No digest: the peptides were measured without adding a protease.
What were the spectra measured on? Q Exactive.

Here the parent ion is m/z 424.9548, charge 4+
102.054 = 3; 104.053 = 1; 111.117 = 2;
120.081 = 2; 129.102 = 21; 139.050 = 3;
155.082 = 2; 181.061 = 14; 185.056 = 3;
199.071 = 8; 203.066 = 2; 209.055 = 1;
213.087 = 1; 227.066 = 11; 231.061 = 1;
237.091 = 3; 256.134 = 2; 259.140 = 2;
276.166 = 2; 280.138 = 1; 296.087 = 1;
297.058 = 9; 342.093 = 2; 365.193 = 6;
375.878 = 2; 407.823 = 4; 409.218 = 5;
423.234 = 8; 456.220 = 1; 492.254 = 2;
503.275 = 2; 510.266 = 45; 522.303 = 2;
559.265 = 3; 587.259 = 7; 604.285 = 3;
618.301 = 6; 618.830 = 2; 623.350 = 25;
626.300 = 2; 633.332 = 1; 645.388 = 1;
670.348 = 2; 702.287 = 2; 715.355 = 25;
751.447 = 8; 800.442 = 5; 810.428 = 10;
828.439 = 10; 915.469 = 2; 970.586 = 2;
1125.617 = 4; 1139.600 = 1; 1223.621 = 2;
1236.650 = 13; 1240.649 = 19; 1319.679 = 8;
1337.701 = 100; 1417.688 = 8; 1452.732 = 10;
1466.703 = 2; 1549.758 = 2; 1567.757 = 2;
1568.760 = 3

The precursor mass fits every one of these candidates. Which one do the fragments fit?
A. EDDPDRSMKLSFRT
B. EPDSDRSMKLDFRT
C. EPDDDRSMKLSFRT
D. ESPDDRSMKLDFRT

A, namely EDDPDRSMKLSFRT. Matched fragment ions of the b and y series: 11 for A, 3 for B, 9 for C and 3 for D.

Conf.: 0.99
Annotated peaks: 276.166 y2, 423.234 y3, 510.266 y4, 623.350 y5, 751.447 y6, 1125.617 y9, 375.878 y9+++, 1240.649 y10, 1337.701 y11, 1452.732 y12, 1567.757 y13, 259.140 y2-NH3, 492.254 y4-H2O, 1223.621 y10-NH3, 1319.679 y11-H2O, 227.066 b2-H2O, 342.093 b3-H2O, 102.054 a1, 203.066 int. DD-CO, 213.087 int. DP, 231.061 int. DD, 456.220 int. PDRS, 503.275 int. RSMK, 587.259 int. PDRSM, 715.355 int. PDRSMK, 104.053 immonium M, 120.081 immonium F, 1568.760 y13 M+1